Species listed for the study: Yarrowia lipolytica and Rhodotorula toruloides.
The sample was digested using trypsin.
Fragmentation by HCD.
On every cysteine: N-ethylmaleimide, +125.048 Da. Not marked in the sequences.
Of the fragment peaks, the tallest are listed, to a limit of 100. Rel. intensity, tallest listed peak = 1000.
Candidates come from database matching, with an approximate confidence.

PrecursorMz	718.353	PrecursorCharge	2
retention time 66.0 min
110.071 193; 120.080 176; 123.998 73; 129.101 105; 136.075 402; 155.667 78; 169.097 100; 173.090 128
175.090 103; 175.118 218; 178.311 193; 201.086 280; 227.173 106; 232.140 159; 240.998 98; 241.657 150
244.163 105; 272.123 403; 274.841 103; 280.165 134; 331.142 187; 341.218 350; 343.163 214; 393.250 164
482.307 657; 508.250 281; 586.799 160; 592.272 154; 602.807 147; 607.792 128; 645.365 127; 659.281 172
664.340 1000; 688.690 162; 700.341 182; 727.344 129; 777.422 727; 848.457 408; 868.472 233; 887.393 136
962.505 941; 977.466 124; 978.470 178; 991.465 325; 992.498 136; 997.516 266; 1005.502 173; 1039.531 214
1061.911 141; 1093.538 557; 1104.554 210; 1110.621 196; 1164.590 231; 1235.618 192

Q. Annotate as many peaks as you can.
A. 175.118 [y1 +R]; 232.140 [y2 +G]; 508.250 [y4 +FE]; 664.340 [y6 +GV]; 777.422 [y7 +I]; 848.457 [y8 +A]; 962.505 [y9 +N]; 1093.538 [y10 +M]; 1164.590 [y11 +A]; 1235.618 [y12 +A]; 201.086 [b2 +AE]; 272.123 [b3 +A]; 343.163 [b4 +A]; 659.281 [b7 +MNA]; 173.090 [a2]; 341.218 [internal AIGV]; 120.080 [Imm-F]

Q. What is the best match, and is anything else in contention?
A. AEAAMNAIGVFEGR
Match probability: 99%

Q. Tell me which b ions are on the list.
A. b2, b3, b4 and b7.

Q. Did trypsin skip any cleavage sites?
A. Count: 0.

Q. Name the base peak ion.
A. Peak m/z 664.340 -> y6: the last 6 residues (GVFEGR), charge 1+.

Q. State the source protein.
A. Dynein heavy chain, cytoplasmic (RHTO0S_02e10990g, A0A061AHT9, Rhodotorula toruloides), residues 1328 to 1341 (not unique: other genes encoding it, 1).